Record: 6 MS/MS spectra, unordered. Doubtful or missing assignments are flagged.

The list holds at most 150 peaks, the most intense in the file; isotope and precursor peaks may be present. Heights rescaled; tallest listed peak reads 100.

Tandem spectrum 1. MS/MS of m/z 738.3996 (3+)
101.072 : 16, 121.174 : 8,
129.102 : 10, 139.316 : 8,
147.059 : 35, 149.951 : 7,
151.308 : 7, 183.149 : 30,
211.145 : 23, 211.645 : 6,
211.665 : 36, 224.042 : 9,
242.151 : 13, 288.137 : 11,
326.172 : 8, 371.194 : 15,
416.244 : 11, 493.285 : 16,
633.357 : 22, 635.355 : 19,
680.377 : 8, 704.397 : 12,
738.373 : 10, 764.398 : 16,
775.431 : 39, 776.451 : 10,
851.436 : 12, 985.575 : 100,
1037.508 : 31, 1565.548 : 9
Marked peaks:
633.357	y7
704.397	y8
775.431	y9
985.575	y11
493.285	y11++
242.151	b3
371.194	b4
129.102	y1-H2O
101.072	a2
183.149	int PL-CO
211.145	int PL
288.137	int IC[+71.0371]
Rank 1: AGIEITDIC[+71.0371]LQPLAAGSAALSK 0.90

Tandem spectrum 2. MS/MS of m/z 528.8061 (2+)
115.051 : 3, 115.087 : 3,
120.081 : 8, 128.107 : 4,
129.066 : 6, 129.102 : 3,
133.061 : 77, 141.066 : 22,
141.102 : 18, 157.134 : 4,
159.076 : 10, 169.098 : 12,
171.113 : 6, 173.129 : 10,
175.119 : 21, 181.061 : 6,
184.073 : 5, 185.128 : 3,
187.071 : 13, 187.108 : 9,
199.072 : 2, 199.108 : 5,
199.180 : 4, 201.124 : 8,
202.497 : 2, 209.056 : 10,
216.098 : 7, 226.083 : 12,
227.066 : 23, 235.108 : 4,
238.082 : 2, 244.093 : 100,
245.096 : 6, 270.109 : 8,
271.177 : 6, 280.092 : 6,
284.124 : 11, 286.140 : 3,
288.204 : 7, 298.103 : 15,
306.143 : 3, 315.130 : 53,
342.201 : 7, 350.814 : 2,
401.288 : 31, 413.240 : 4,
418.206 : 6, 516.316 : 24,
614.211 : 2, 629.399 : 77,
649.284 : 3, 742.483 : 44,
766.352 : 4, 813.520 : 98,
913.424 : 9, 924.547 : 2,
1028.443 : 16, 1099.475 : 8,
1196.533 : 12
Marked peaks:
175.119	y1
288.204	y2
401.288	y3
516.316	y4
629.399	y5
742.483	y6
813.520	y7
244.093	b2
315.130	b3
271.177	y2-NH3
924.547	y8-NH3
226.083	b2-H2O
227.066	b2-NH3
298.103	b3-NH3
216.098	a2
157.134	int AI-CO
185.128	int AI
342.201	int ILD
413.240	int AILD
245.096	b2 isotope
Rank 1: DQAILDIIR 0.99

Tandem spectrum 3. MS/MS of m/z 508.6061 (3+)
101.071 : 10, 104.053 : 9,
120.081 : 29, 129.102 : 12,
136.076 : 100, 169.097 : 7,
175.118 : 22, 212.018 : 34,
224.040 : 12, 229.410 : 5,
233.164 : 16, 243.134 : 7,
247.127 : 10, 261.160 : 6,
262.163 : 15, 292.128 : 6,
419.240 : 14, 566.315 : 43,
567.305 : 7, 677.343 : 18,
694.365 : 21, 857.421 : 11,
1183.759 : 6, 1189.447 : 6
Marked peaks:
175.118	y1
419.240	y3
566.315	y4
694.365	y5
857.421	y6
677.343	y5-NH3
120.081	b2-H2O++
101.071	a1
169.097	int PA
243.134	int LE
292.128	int YQ
104.053	imm(M)
136.076	imm(Y)
Rank 1: QKLEPAYQFMLR 0.90

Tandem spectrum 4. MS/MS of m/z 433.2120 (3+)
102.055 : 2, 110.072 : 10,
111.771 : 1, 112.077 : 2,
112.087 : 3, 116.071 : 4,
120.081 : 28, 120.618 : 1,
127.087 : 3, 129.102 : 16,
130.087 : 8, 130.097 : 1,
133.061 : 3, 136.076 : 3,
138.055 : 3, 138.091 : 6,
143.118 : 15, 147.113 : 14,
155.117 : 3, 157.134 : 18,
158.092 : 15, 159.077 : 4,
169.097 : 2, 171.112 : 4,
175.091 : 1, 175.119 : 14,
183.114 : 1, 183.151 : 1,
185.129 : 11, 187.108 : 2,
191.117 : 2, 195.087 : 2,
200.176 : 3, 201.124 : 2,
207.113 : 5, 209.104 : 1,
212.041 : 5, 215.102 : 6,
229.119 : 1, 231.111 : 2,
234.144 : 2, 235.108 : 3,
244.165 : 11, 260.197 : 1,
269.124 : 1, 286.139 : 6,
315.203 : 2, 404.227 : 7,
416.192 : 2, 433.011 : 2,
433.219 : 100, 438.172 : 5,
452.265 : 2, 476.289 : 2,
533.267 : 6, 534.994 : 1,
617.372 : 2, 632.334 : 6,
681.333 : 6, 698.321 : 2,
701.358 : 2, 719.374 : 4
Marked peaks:
147.113	y1
244.165	y2
315.203	y3
452.265	y4
681.333	y7
185.129	b2
129.102	y1-H2O
130.087	y1-NH3
157.134	a2
286.139	int AVD
110.072	imm(H)
Rank 1: IAVDAM(ox)GGDHAPK 0.99

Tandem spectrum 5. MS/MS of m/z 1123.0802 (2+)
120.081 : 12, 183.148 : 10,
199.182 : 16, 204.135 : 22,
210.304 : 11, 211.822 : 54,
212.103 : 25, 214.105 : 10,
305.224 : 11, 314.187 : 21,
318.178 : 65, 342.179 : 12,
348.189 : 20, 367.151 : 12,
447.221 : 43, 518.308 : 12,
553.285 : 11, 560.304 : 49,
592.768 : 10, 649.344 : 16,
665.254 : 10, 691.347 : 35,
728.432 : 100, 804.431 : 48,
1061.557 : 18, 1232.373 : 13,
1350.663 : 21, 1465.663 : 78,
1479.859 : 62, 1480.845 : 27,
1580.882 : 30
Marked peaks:
348.189	y3
728.432	y7
1479.859	y14
665.254	b6
120.081	imm(F)
Rank 1: MGFEEATPIQAQTIPLGLSNK 0.60 / none of these 0.40

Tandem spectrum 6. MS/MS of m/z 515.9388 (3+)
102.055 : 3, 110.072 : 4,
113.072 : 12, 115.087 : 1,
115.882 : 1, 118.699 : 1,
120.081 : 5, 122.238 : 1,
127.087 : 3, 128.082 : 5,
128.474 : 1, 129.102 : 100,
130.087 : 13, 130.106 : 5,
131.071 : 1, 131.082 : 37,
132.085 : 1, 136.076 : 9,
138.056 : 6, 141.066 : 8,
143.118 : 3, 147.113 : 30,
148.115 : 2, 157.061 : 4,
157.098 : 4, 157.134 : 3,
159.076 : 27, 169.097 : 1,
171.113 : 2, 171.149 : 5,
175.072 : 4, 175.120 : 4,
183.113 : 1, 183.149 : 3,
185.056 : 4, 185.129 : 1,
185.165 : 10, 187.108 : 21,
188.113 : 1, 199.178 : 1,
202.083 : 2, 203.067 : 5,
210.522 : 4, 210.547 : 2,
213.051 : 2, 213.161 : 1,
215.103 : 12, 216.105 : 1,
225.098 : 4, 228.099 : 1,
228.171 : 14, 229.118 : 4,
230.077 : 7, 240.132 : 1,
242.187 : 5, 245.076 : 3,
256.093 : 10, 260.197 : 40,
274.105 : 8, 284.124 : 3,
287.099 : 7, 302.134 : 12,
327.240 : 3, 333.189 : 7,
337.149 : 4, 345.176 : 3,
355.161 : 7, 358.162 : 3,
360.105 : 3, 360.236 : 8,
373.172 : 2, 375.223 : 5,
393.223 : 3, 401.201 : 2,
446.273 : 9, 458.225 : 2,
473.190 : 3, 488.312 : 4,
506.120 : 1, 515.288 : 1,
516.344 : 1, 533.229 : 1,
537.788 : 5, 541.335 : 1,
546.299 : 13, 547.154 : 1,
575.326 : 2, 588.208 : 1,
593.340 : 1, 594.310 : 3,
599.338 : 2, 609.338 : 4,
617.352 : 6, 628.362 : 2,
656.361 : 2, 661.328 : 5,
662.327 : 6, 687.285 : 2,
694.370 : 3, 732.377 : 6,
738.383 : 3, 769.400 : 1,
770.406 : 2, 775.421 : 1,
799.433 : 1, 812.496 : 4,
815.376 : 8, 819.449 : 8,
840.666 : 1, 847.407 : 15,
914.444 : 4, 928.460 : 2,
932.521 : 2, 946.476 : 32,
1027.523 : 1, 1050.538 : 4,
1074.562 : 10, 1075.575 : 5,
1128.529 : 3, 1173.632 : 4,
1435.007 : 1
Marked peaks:
147.113	y1
260.197	y2
375.223	y3
488.312	y4
617.352	y5
732.377	y6
847.407	y7
946.476	y8
1074.562	y9
537.788	y9++
1173.632	y10
694.370	y12++
159.076	b2
274.105	b3
373.172	b4
129.102	y1-H2O
130.087	y1-NH3
242.187	y2-H2O
599.338	y5-H2O
928.460	y8-H2O
141.066	b2-H2O
256.093	b3-H2O
355.161	b4-H2O
131.082	a2
345.176	a4
284.124	int SDV-H2O
302.134	int SDV
327.240	int VVK
358.162	int DEL
360.105	int DDE
401.201	int SDVV
458.225	int KVDD
473.190	int DDEL
102.055	imm(E)
130.106	y1-H2O isotope
132.085	a2 isotope
148.115	y1 isotope
Rank 1: ASDVVKVDDELDLK 0.99

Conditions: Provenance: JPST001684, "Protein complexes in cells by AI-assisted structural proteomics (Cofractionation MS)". Sampled organism(s): Bacillus subtilis subsp. subtilis str. 168. The digestion used trypsin. Instrument: Q Exactive.